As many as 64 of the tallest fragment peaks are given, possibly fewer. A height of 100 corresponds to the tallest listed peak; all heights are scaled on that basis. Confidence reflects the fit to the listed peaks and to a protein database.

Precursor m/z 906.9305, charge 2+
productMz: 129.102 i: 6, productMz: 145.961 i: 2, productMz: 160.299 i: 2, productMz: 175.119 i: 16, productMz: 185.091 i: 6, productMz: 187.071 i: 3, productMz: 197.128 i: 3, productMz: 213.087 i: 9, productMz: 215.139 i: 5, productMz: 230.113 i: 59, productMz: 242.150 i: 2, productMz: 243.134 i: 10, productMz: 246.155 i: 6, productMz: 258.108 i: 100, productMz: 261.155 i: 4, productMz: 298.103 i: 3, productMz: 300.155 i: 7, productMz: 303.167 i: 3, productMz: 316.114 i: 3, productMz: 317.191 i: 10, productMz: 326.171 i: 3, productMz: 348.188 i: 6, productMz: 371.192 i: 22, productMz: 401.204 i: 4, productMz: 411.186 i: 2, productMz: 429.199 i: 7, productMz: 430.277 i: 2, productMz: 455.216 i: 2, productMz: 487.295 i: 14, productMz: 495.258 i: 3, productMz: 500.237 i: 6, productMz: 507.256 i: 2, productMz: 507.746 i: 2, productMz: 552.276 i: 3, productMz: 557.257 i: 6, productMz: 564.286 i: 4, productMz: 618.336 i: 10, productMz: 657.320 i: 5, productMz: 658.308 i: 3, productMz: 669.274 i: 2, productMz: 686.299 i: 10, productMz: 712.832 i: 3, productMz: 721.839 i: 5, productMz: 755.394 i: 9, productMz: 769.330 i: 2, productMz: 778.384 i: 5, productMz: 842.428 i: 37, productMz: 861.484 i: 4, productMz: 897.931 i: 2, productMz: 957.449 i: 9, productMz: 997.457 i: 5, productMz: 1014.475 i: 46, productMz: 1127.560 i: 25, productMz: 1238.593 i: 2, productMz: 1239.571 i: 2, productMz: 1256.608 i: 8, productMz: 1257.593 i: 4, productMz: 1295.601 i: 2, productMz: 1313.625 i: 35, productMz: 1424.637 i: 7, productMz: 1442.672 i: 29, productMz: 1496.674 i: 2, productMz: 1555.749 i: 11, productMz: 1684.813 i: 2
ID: (+57.02)-AEIEGEIGDSHMGLAAR [80%]
Matched peaks:
258.108 b2
230.113 a2
1014.475 y10
842.428 y8
1313.625 y13
1442.672 y14
1127.560 y11
371.192 b3
175.119 y1
487.295 y5
1555.749 y15
618.336 y6
317.191 y3
686.299 b6
243.134 EI internal
755.394 y7
957.449 y9
1256.608 y12
300.155 IEG internal
1424.637 y14-H2O
429.199 EIEG internal
500.237 b4
246.155 y2
557.257 b5
721.839 y14(2+)
215.139 EI-CO internal
657.320 y13(2+)
778.384 y15(2+)
997.457 y10-NH3
564.286 y11(2+)
316.114 EGE internal
712.832 y14-H2O(2+)
187.071 EG internal
298.103 EGE-H2O internal
658.308 a6
430.277 y4
1238.593 y12-H2O
507.746 y10(2+)
897.931 precursor-H2O(2+)
242.150 GLA internal
1239.571 y12-NH3
1684.813 y16
1496.674 b14
1295.601 y13-H2O

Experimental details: Sample source (organism): Escherichia coli. The peptides result from digestion with trypsin. The measurements used Q Exactive as the mass spectrometer and HCD for fragmentation.